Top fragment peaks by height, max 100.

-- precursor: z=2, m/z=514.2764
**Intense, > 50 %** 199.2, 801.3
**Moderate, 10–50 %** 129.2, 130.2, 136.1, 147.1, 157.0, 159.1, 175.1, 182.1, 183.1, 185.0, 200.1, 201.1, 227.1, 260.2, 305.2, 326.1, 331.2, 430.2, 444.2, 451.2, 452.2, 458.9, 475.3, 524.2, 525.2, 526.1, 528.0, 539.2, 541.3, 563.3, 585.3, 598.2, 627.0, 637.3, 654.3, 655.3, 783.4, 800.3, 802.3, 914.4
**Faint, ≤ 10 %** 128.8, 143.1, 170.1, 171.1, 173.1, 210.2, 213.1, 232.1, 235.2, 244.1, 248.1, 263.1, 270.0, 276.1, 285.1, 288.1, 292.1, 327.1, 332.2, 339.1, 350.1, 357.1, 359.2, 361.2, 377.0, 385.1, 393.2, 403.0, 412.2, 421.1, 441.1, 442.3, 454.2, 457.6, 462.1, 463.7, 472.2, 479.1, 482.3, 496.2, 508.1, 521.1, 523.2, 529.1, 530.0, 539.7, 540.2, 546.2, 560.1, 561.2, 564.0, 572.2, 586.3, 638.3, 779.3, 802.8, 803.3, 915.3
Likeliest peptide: ILFDSFGTK (confidence 0.99)
Monoisotopic mass: 1026.5386 Da | Intensity explained: 33% | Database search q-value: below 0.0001 | Observed mass: 1026.538 Da
Peak identities: 147.1 y1; 199.2 a2; 227.1 b2; 248.1 y2; 288.1 y3-NH3; 305.2 y3; 452.2 y4; 539.2 y5; 654.3 y6; 655.3 y6 isotope; 783.4 y7-H2O; 801.3 y7; 802.3 y7 isotope; 914.4 y8; 915.3 y8 isotope

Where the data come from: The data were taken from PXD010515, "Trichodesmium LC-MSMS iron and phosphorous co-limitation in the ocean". The biological material was derived from Trichodesmium erythraeum IMS101. Sample conditions: strain: IMS101. Cleavage enzyme: trypsin. MS used: Orbitrap Fusion. Fragment tolerance: 0.5 m/z.